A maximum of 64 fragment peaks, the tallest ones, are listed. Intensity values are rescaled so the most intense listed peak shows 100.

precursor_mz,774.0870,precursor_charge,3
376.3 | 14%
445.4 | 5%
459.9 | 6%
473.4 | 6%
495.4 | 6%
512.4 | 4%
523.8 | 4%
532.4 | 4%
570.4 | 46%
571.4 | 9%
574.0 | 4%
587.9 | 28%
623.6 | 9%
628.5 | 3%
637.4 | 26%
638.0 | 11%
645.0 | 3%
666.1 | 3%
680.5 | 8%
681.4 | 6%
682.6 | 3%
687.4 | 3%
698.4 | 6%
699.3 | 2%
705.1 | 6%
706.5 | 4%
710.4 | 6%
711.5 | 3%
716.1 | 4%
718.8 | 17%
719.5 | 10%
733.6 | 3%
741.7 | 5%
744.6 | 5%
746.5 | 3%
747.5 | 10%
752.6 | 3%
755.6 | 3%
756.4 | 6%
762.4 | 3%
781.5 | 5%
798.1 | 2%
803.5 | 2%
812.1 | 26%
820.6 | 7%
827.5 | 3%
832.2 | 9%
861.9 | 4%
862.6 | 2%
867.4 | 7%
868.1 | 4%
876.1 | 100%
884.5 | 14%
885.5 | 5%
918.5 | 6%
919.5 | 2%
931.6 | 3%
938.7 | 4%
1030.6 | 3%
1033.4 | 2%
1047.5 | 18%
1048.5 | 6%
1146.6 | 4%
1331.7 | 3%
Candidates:
1. [TMT6plex]-SQPPAAHAGQVYGEQPPK[TMT6plex] - 0.99
Mods: a TMT 6/10/11-plex tag on the N-terminus and a TMT 6/10/11-plex tag on K18
Explained intensity: 70%
Cleavages seen: 14 of 17
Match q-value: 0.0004
Taxon: Mus musculus
Fragment matches:
m/z 876.1: b(15)++
m/z 570.4: y(3)
m/z 587.9: b(10)++
m/z 812.1: b(14)++
m/z 637.4: b(11)++
m/z 1047.5: y(7)
m/z 718.8: b(12)++
m/z 884.5: y(6)
m/z 376.3: y(1)
m/z 638.0: y(9)++
m/z 747.5: b(13)++
m/z 571.4: y(3) isotope
m/z 473.4: y(2)
m/z 1048.5: y(7) isotope
m/z 698.4: y(4)
m/z 710.4: b(5)
m/z 918.5: b(7)
m/z 885.5: y(6) isotope
m/z 781.5: b(6)
m/z 938.7: y(16)++
m/z 523.8: b(9)++
m/z 1146.6: y(8)
m/z 827.5: y(5)
m/z 1331.7: y(10)
m/z 711.5: b(5) isotope
m/z 699.3: y(4) isotope
m/z 919.5: b(7) isotope

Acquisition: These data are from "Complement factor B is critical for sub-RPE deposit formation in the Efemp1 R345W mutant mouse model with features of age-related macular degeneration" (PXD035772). The specimen is from Mus musculus. Protein digestion was performed with trypsin. The instrument in this experiment was Orbitrap Fusion Lumos; ions were fragmented by CID. Fragment tolerance: 0.5 m/z.